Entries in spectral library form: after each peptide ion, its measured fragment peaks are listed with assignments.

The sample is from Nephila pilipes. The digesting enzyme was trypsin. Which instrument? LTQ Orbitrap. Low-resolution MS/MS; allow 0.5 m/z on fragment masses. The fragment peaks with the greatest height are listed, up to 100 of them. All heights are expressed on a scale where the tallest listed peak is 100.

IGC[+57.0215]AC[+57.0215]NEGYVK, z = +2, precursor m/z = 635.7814
183.22 1
231.88 2
240.30 2
246.23 8 y2
247.06 1
272.30 1
289.08 1
310.94 5
320.07 1
326.08 1
331.15 16 b3
357.11 3
359.14 3
374.28 3 a4
391.98 3
402.01 6 b4
409.23 5 y3
420.31 2
423.00 1
453.86 1
461.26 3
466.26 13 y4
471.29 2
477.09 2
499.94 2
521.42 1
523.17 1
528.40 1
534.09 1
540.22 2
541.87 13 y9-H2O^2
546.21 2
550.95 100 y9^2
555.95 2
559.52 1
562.07 10 b5
568.18 2
570.56 4
573.63 2
577.21 2
579.16 10 y10^2
579.90 9
581.51 9
595.33 8 y5
600.26 1
601.41 2
605.95 4
613.35 5
618.30 12
626.92 13 precursor-H2O^2
659.15 8 b6-NH3
667.70 1
676.26 2 b6
692.50 1
696.76 2
709.41 23 y6
710.19 6
724.44 2
733.55 1
741.02 2
767.57 1
787.52 7
789.41 3
805.20 7 b7
806.66 2
822.28 1
838.32 2
844.25 1
845.44 2
852.39 4 y7-NH3
855.24 4
862.39 6 b8
869.27 76 y7
872.08 2
890.29 1
892.86 2
894.82 1
895.91 2
912.67 2
923.27 2 y8-NH3
936.98 3
940.38 67 y8
978.51 2
981.10 2
1007.69 4
1008.33 14 b9-NH3
1011.38 2
1025.32 11 b9
1061.28 1
1083.34 6 y9-NH3
1096.31 4
1100.42 16 y9
1106.61 3
1107.35 4 b10-NH3
1108.17 3 b10-NH3+i
1124.18 33 b10
1157.19 12 y10
1158.51 8
1180.31 2
1214.02 2
Confidence: 99%

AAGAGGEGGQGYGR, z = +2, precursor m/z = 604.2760
188.11 4
195.03 2
200.16 3 b3
208.20 4
212.26 17
214.38 3
228.49 3
230.11 35
232.16 21 y2
232.99 2
239.20 2
244.35 7
257.20 8
270.60 4
289.37 5
297.00 5
301.24 8
309.97 3
323.37 3
324.26 3
327.75 3
329.01 25
344.56 2
354.23 2
357.29 3 a6
358.27 2
359.26 3
367.20 4 b6-H2O
374.32 3
386.31 8
395.25 7 y3
401.90 2
417.48 8
422.15 3
431.70 3
440.21 7
450.83 3
452.22 15 y4
457.21 8
463.96 5
470.95 13
479.05 2
488.42 45
489.42 84
496.09 15 b7-H2O or y11-H2O^2
497.65 2
505.17 12 y11^2
507.19 5
514.15 6 b7
524.41 8
533.30 52 y12^2
542.36 5
554.03 7
559.10 2
560.46 4
567.70 11
568.50 8
569.21 13 y13^2
573.95 7
578.15 2
580.21 4 y5
581.11 7
585.08 5
586.34 100
593.91 3
595.42 29 precursor-H2O^2
596.25 8
610.15 4
628.24 4 b9
636.80 3
637.45 4 y6
683.18 2
694.60 28
695.46 3
715.31 4
738.20 8 b10-H2O
747.35 5
756.39 5 b10
760.02 2
795.35 3 b11-H2O
813.28 6 b11
815.46 4
823.26 10 y8
849.72 3
859.61 3
880.44 16 y9
881.20 6
881.81 4
937.57 54 y10
941.22 3
947.46 2
949.03 20
958.45 5 b12-H2O
976.15 13
977.50 4
1008.34 5
1009.66 2
1033.54 4 b13
1066.77 2
1096.23 2
Confidence: 99%

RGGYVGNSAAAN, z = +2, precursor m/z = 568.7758
187.20 6
198.19 3
203.94 5 y2
220.57 2
265.21 2
267.18 2
268.31 2
272.12 4
274.72 3
284.94 2
288.76 3
312.09 4
328.40 4
337.26 3
365.24 4
367.97 2
370.24 9
380.15 3
382.76 7
388.31 12
397.88 3
409.23 8
411.13 2
412.34 2
418.26 2
422.69 4
424.75 3
427.34 3
430.32 3
431.07 4
433.10 2 y5
434.32 7
435.89 3
440.29 2
453.99 2
458.73 6
462.19 2
467.20 28 b10^2
469.93 7
472.01 4
480.31 3
484.00 5
485.22 3
488.87 14
493.70 22 b11-H2O^2
494.46 43
496.45 6
497.57 6
500.89 2
502.68 100 b11^2
503.35 10
506.01 4
507.23 2
509.96 1
512.32 2
515.71 14
523.04 5
524.41 3
525.29 3
526.26 4
530.03 3
533.14 30 b5
533.91 2
536.69 3
538.18 5
541.48 3
542.23 4
546.34 3
548.38 4
550.94 45
554.47 2
558.56 3
560.07 42 precursor-H2O^2
579.13 3
590.53 4
604.23 10 y7
656.63 3
689.84 2
703.34 4 y8
704.30 14 b7
715.77 6
724.33 2
786.98 2
790.91 5
791.54 2
792.18 3
845.47 2
862.27 19 b9
863.57 6
888.28 5
890.75 2
899.05 2
913.42 3
932.38 2
933.37 43 b10
960.93 3
976.88 2
987.87 5
1004.40 92 b11
1078.58 4
Confidence: 99%

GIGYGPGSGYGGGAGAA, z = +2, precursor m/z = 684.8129
207.01 2
222.95 1
228.25 1
240.90 2
250.62 1
267.00 4
268.94 2
281.18 3
284.93 2
295.05 1
325.02 4
329.26 3
341.11 45
355.08 17
357.09 1
358.17 3
358.82 8
363.18 3 a4
371.09 2
390.98 1
403.06 1
409.18 2
429.03 100
445.17 3
448.11 2
460.30 4 y7
466.85 2
482.13 1
550.48 1
573.36 4
591.43 2
602.13 4 b7
604.71 6
617.28 1
619.08 1
622.32 1
623.16 2 y8
626.17 2
631.28 10
635.48 2
638.59 1
640.07 35
641.34 2
644.60 1
648.88 1
652.13 1
653.10 1
657.44 5
660.73 2
666.53 8
671.17 8 b8-H2O
675.56 9 precursor-H2O^2
676.26 1
698.41 1
705.14 1
715.06 2
746.41 1
767.28 3 y10
771.32 2
816.85 2
817.75 3
823.19 4
855.63 2
889.48 3
902.31 3
903.12 1
909.35 6 b10
921.19 4 y12
952.48 1
959.12 4
966.37 3 b11
978.37 19 y13
993.09 1
995.19 2
1040.27 2
1080.40 3 b13
1141.58 3 y14
1151.24 6 b14
1154.81 1
1208.23 6
Confidence: 99%

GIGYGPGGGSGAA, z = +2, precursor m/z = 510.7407
220.53 1
228.11 3 b3
244.25 1
305.25 3 y4
341.95 2
349.28 2
358.25 1
362.04 5 y5
363.10 18 a4
368.07 1
377.49 1
385.12 1
390.35 6
391.13 40 b4
401.36 1
407.68 1
411.24 2
418.70 5
419.40 6
429.23 9
430.63 1
431.89 3
436.49 1
446.26 1
447.73 6
448.37 15 b5
452.18 5
457.16 6
458.35 1
464.12 5
466.17 34
472.70 7
475.13 9
480.27 3
486.19 8
487.78 5
492.54 10
494.33 2
496.70 7
498.47 4
501.59 74 precursor-H2O^2
513.95 1
535.21 2
544.76 2
555.22 2
557.26 4
573.28 24 y8
584.37 4 b7-H2O
587.28 1
592.13 4
602.37 10 b7
612.16 4
626.25 1
630.26 100 y9
641.16 2 b8-H2O
644.34 6
658.86 1
659.47 3 b8
674.20 2
683.79 2
691.14 3
716.34 4 b9
731.28 2
761.05 4
785.55 1
793.36 12 y10
800.22 6
803.35 6 b10
818.26 2
821.43 1
842.39 1
850.19 7
857.53 2
860.18 9 b11
913.49 2 b12-H2O
931.48 27 b12
932.61 4 b12+i
949.32 5
1003.63 2
Confidence: 99%